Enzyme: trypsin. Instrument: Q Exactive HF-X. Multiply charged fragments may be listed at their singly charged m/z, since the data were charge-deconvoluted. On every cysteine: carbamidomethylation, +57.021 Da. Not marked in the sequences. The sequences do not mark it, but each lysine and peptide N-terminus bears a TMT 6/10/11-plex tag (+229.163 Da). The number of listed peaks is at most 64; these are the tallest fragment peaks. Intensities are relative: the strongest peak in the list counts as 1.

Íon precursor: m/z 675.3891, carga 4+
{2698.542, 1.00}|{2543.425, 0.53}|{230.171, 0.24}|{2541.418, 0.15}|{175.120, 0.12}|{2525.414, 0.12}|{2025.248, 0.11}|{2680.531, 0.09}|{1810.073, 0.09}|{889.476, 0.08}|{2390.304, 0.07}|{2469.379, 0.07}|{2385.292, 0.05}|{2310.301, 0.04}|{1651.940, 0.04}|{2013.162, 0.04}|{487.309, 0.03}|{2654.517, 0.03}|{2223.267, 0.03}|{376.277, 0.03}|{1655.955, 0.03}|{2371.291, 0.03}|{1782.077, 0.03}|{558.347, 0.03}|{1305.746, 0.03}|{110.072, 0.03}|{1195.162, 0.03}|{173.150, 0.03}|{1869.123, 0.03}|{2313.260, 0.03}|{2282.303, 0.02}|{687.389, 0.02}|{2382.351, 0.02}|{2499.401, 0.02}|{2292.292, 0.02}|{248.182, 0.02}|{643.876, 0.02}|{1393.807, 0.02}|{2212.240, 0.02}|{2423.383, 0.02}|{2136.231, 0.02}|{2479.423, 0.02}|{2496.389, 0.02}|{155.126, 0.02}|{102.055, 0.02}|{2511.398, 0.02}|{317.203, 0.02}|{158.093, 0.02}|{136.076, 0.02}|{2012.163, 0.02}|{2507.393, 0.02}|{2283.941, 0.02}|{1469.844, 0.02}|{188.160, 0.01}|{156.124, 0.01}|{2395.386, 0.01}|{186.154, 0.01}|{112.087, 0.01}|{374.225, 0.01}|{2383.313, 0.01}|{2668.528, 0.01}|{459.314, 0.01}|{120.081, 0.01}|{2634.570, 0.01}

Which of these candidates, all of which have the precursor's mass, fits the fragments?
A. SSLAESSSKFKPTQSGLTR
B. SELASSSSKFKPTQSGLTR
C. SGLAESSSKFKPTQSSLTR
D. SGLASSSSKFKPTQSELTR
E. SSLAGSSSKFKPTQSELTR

C, sequence SGLAESSSKFKPTQSSLTR. Match counts for b and y ions: 5 for A, 5 for B, 17 for C, 9 for D and 5 for E.

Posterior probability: 99%
Labelled peaks: {"precursor": 2698.54, "tag ion": 230.17, "y1": 175.12, "b11": 1810.07, "y8": 889.48, "b16": 2310.30, "y14 isotope": 2013.16, "b3": 487.31, "b15": 2223.27, "a11": 1782.08, "b4": 558.35, "b9": 1305.75, "a16": 2282.30, "b5": 687.39, "y18": 2382.35, "b16-H2O": 2292.29, "y10": 1393.81, "y16": 2212.24, "b17": 2423.38, "b14": 2136.23, "E immonium": 102.06, "b1": 317.20, "y1-NH3": 158.09, "y14": 2012.16, "b18-NH3": 2507.39, "a17": 2395.39, "R-NH3 immonium": 112.09, "b2": 374.23, "a3": 459.31, "F immonium": 120.08}